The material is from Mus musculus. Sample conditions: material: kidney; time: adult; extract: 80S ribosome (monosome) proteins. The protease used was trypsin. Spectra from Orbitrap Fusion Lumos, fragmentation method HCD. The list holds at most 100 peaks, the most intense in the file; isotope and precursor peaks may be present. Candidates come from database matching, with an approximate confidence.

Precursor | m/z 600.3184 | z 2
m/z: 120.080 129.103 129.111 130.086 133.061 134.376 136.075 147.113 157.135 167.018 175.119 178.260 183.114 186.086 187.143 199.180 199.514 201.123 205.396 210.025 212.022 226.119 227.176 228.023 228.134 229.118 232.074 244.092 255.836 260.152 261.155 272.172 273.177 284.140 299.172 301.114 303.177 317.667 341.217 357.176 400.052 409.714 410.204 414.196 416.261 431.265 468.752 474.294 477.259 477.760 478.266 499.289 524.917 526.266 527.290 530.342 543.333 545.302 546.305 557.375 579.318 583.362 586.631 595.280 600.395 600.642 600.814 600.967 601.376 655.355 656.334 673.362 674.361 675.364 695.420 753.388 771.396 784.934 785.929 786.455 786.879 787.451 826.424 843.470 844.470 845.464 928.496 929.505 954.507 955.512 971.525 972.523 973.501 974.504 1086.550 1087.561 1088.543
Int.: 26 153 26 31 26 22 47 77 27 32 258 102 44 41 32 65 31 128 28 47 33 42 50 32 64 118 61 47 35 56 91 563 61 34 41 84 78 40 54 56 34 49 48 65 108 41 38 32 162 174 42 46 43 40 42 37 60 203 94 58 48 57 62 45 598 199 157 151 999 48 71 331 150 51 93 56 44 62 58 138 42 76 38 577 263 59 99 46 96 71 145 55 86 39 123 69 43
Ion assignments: 175.12: y1 | 186.09: int QG | 201.12: a2 | 229.12: b2 | 244.09: int DQ | 299.17: int QGL | 301.11: int DQG | 303.18: y2 | 357.18: b3 | 414.20: b4 | 416.26: y3 | 477.26: y8-H2O 2+ | 477.76: y8-NH3 2+ | 478.27: y8-NH3 2+ iso1 | 527.29: y4-H2O | 545.30: y4 | 546.31: y4 iso1 | 655.36: y5-H2O | 656.33: y5-NH3 | 673.36: y5 | 674.36: y5 iso1 | 675.36: y5 iso2 | 786.46: y6 | 787.45: y6 iso1 | 843.47: y7 | 844.47: y7 iso1 | 954.51: y8-NH3 | 955.51: y8-NH3 iso1 | 971.53: y8 | 972.52: y8 iso1 | 1086.55: y9 | 1087.56: y9 iso1
Rank 1: LDQGLQELQR
ID confidence: 0.90
Also possible: none close
Precursor error: -7.0 ppm
Cleavages seen: 9 of 9
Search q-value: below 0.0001
Protein match: Solute carrier family 22 member 12 (Slc22a12, Q8CFZ5)
Species: Mus musculus
Neutral mass: 1198.622 Da
Order not shown by the fragments: none